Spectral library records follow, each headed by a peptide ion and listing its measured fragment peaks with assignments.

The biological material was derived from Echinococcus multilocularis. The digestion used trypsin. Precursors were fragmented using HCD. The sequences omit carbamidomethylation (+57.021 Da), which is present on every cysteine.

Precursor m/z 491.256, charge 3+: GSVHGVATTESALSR
102.056=0.27 Imm-E
110.072=1.00 Imm-H
112.087=0.07 Imm-R-NH3
120.081=0.49
129.103=0.81
130.087=0.11
136.076=0.10
147.113=0.13
155.093=0.08
157.133=0.08
158.093=0.16 y1-NH3
159.077=0.09
167.081=0.08
173.092=0.07
175.119=0.65 y1
185.092=0.09
195.088=0.09
201.086=0.11
203.103=0.11
213.086=0.07
215.826=0.52
218.149=0.08
223.089=0.08
240.134=0.20
245.125=0.12 y2-NH3
258.145=0.08
260.627=0.28
262.152=0.25 y2
274.624=0.11
298.096=0.12
302.160=0.08
302.627=0.13
302.669=0.17
305.162=0.21
311.170=0.10
353.192=0.07 a4
375.235=0.32 y3
381.187=0.13 b4
393.170=0.10
406.209=0.07
407.255=0.08
423.234=0.10
438.214=0.08 b5
446.272=0.22 y4
475.264=0.12
507.296=0.19
509.287=0.07 a6
533.304=0.86 y5
536.320=0.10
537.278=0.11 b6
548.249=0.07
571.818=0.14
593.339=0.17
607.333=0.36
608.321=0.17 b7
644.335=0.15 y6-H2O
651.287=0.15
662.349=0.27 y6
691.354=0.11 b8-H2O
697.412=0.09
764.386=0.12
865.444=0.07
905.456=0.07
922.482=0.10
How sure: secure, 99%

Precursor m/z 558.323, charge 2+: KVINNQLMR
84.045=0.04 Imm-Q-NH3
84.081=0.55 Imm-K-NH3
86.097=0.21 Imm-L/I
101.071=0.03 Imm-Q
101.108=0.06 a1
110.072=0.21
120.081=0.45
129.066=0.08
129.102=0.73
130.087=0.06
136.076=0.03
141.066=0.05
147.113=0.10
152.034=0.04
158.093=0.05 y1-NH3
165.102=0.16
169.061=0.32
171.076=0.07
175.119=0.15 y1
183.150=0.11
185.092=0.04
186.087=1.00
197.165=0.03
201.087=0.03
209.105=0.03
209.140=0.15
210.161=0.03 b2-H2O
211.144=0.04 b2-NH3
217.082=0.04
228.171=0.04 b2
230.150=0.05
237.134=0.06
242.082=0.03
258.108=0.04
259.108=0.04
276.134=0.09
294.149=0.04
299.171=0.04
302.629=0.06
302.672=0.03
314.134=0.04
405.174=0.03
408.708=0.14
436.739=0.04
443.177=0.05
470.237=0.03
503.280=0.05
533.260=0.04
571.236=0.11
597.256=0.03
632.317=0.03
646.336=0.04
661.344=0.05 y5
670.304=0.07
719.358=0.08
758.364=0.04 y6-NH3
763.377=0.05
775.386=0.26 y6
816.408=0.36
878.405=0.08
888.472=0.36 y7
929.492=0.03
977.456=0.03
987.537=0.14 y8
How sure: secure, 99%

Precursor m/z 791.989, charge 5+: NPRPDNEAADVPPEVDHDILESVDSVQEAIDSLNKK
302.134=0.08 internal-SVD
302.667=0.09
347.665=0.08 b6^2
368.203=0.17 b3
389.250=0.12 y3
395.670=0.33
398.189=0.14
403.675=0.13 b7-NH3^2
412.187=0.58 b7^2
438.216=0.09
447.706=0.41 b8^2
452.212=0.25
483.226=0.14 b9^2
483.718=0.09
508.754=0.17
538.249=0.12 internal-PPEVD
540.738=0.38 b10^2
564.798=0.10 y10-NH3^2
573.276=0.27
580.283=0.23 b5
581.279=0.08
589.367=0.31 y5
607.788=0.32
616.794=0.20
657.320=0.09
666.352=0.10 y12^2
675.310=0.08 internal-PPEVDH
677.306=0.11 b6-NH3
694.325=0.27 b6
704.391=0.29 y6
709.319=0.09
723.845=0.27
758.350=0.24
767.357=0.13
790.338=0.20
795.377=0.11 a7
806.346=0.18 b7-NH3
807.883=0.08
816.919=0.08 y15^2
817.479=0.26 y7
818.470=0.09
823.367=0.64 b7
877.377=0.08 b8-NH3
881.432=0.09 y16^2
888.517=0.31 y8
894.107=0.09 y24^3
894.415=0.41 b8
894.779=0.09
903.414=0.22
926.470=0.45 y25^3
945.440=0.08
965.434=0.10 b9
1016.507=0.13
1017.554=0.41 y9
1063.451=0.11 b10-NH3
1080.467=1.00 b10
1128.589=0.21 y10-NH3
1145.600=0.41 y10
1179.542=0.26 b11
1180.530=0.09
1331.687=0.15 y24-H2O^2
1341.153=0.10
1446.720=0.20 y13
1632.796=0.08
How sure: secure, 99%